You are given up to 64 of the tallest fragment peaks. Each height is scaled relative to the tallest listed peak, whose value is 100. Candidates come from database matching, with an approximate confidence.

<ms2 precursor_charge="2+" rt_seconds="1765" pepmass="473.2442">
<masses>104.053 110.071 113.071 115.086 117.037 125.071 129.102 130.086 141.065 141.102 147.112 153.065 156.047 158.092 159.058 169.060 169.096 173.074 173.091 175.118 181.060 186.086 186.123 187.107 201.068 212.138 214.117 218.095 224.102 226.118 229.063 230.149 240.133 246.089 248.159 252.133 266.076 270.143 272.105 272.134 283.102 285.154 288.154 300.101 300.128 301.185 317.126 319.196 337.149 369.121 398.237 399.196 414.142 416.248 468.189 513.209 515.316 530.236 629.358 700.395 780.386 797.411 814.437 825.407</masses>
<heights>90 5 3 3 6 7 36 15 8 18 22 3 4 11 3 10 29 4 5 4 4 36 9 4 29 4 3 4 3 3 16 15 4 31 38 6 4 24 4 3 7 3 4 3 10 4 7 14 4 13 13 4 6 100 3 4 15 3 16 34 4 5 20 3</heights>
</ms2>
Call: MNANVPATK
Assignment confidence: 99%
Mods: none
Formula: C39H68N12O13S
Theoretical neutral mass: 944.4750 Da
Precursor error: -1.2 ppm
Matched intensity: 81%
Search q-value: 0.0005
Precursor neutral mass: 944.474 Da
Residues the ladder does not order: none
Fragment ions:
104.053 → immonium M
129.102 → y1-H2O+
130.086 → y1-NH3+
141.102 → int. PA-CO
147.112 → y1+
158.092 → int. NA-CO
169.096 → int. PA
173.091 → int. AT
186.086 → int. NA
186.123 → int. NV-CO
214.117 → int. NV
218.095 → a2+
229.063 → b2-NH3+
230.149 → y2-H2O+
246.089 → b2+
248.159 → y2+
252.133 → int. PAT-H2O
270.143 → int. PAT
285.154 → int. ANV
300.101 → b3-NH3+
300.128 → int. NAN
301.185 → y3-H2O+
317.126 → b3+
319.196 → y3+
398.237 → y4-H2O+
399.196 → int. NANV
414.142 → b4-NH3+
416.248 → y4+
513.209 → b5-NH3+
515.316 → y5+
530.236 → b5+
629.358 → y6+
700.395 → y7+
797.411 → y8-NH3+
814.437 → y8+

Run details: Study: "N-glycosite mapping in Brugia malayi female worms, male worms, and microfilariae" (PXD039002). The material is from Brugia malayi. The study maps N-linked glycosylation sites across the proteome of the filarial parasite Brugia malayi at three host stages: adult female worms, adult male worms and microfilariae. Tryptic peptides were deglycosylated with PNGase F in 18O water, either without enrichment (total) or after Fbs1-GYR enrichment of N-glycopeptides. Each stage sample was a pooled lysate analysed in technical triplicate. Experimental condition: material: microfilariae; time: microfilariae; treatment: PNGase F deglycosylation in 18O water; extract: total tryptic peptides (no enrichment). Proteins were proteolysed with trypsin. Tandem mass spectra were obtained on Q Exactive by means of HCD fragmentation.